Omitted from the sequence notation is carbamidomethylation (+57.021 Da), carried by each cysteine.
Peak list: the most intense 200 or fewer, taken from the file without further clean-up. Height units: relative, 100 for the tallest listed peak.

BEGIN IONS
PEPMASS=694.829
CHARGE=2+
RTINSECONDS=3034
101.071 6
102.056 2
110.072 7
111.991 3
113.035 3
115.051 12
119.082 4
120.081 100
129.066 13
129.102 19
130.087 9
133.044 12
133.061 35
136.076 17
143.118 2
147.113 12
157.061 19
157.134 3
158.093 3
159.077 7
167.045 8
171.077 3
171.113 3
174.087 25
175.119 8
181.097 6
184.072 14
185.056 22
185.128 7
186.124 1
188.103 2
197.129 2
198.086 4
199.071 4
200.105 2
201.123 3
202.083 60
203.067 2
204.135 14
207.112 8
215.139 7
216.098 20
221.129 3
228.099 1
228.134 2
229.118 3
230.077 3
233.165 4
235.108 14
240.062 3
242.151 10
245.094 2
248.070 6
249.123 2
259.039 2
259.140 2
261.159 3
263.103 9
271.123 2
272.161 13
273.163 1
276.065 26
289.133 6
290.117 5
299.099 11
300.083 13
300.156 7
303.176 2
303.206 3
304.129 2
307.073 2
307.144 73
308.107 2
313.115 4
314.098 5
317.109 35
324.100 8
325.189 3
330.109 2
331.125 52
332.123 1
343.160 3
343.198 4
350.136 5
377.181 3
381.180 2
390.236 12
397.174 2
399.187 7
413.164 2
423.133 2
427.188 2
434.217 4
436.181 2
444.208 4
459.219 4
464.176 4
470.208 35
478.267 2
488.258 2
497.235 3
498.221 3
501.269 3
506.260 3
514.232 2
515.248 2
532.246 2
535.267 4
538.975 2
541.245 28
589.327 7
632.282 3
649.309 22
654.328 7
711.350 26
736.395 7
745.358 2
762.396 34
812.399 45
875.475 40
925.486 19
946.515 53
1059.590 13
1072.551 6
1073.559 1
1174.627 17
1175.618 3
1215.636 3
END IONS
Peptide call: NSDFLTGLAYCK
Reliability: firm, 99%
Modifications: only the fixed ones; Share of listed intensity explained: 55%; Order not shown by the fragments: N1-S2
Identified fragments: 120.081 [F immonium]; 129.102 [y1-H2O]; 130.087 [y1-NH3]; 133.044 [C(cam) immonium]; 136.076 [Y immonium]; 143.118 [int(GL-CO)]; 147.113 [y1]; 157.134 [int(LA-CO)]; 159.077 [int(TG)]; 171.113 [int(GL)]; 174.087 [a2]; 184.072 [b2-H2O]; 185.056 [b2-NH3]; 185.128 [int(LA)]; 197.129 [int(LT-H2O)]; 202.083 [b2]; 203.067 [int(SD)]; 207.112 [int(AY-CO)]; 215.139 [int(LT)]; 233.165 [int(FL-CO)]; 235.108 [int(AY)]; 242.151 [int(GLA)]; 261.159 [int(FL)]; 263.103 [int(DF)]; 272.161 [int(LTG)]; 273.163 [int(LTG) isotope]; 289.133 [y2-H2O]; 290.117 [y2-NH3]; 299.099 [b3-H2O]; 300.083 [b3-NH3]; 307.144 [y2]; 317.109 [b3]; 324.100 [int(YC)]; 332.123 [int(SDF-H2O)]; 343.198 [int(TGLA)]; 350.136 [int(SDF)]; 436.181 [a4]; 464.176 [b4]; 470.208 [y3]; 541.245 [y4]; 654.328 [y5]; 711.350 [y6]; 812.399 [y7]; 925.486 [y8]; 1072.551 [y9]; 1073.559 [y9 isotope]

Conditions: Conditions of this sample: organism: Treponema pedis; material: cell pellet. Proteolysis: trypsin. Recorded on Q Exactive.